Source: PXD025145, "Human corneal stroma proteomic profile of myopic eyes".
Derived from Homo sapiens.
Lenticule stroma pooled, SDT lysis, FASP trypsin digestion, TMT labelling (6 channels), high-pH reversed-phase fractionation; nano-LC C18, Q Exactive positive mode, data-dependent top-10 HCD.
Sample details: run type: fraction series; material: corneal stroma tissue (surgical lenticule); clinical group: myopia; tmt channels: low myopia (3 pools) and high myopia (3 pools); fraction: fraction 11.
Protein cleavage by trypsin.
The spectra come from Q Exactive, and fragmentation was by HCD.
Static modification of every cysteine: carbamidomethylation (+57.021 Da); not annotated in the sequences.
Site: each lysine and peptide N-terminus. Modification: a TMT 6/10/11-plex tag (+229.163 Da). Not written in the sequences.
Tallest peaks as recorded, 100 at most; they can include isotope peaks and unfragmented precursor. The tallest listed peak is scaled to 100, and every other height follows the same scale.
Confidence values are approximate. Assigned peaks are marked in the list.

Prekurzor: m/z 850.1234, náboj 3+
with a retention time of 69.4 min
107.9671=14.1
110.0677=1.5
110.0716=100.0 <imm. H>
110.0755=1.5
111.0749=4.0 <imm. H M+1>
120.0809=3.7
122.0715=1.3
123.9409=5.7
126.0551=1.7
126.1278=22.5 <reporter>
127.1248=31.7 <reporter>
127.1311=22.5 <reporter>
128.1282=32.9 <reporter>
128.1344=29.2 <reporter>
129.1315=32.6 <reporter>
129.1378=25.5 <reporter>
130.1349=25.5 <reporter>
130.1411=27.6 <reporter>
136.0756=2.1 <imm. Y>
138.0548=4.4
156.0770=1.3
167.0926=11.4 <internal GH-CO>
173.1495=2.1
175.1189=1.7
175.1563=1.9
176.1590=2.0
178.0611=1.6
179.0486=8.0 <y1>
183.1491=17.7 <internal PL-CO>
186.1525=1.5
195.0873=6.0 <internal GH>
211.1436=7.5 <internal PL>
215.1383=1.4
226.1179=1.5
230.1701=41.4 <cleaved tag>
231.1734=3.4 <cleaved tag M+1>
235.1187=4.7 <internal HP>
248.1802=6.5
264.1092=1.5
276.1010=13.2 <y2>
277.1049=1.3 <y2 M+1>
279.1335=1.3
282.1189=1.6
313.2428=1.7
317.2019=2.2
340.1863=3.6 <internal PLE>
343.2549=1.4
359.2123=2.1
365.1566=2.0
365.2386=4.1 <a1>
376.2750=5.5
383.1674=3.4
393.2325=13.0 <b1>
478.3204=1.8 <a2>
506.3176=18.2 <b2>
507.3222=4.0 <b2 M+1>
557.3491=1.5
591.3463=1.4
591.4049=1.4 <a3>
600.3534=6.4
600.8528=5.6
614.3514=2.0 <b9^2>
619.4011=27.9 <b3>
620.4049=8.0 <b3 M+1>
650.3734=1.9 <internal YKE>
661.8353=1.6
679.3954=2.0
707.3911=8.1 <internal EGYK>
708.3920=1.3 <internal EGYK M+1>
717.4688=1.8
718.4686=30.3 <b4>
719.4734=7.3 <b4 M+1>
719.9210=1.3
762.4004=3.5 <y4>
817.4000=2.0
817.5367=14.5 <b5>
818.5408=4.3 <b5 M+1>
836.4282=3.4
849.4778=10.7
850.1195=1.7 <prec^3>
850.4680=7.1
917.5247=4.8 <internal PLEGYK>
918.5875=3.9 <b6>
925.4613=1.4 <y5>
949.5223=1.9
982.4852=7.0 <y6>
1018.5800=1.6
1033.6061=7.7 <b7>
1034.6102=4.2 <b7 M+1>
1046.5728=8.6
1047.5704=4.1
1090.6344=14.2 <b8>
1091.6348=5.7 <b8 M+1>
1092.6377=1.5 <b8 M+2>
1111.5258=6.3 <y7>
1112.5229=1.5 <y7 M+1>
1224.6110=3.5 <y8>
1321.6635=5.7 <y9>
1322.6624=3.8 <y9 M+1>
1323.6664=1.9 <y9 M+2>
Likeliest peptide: YLIVVTDGHPLEGYKEPC, very high
Elemental formula: C111[13C]8H184N24[15N]2O33S
Error: +1.4 ppm
Cleavages seen: 16 of 17
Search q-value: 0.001
Protein: Collagen alpha-1(VI) chain (COL6A1, P12109)
Residues: 152-169
Taxon: Homo sapiens
Observed mass: 2547.348 Da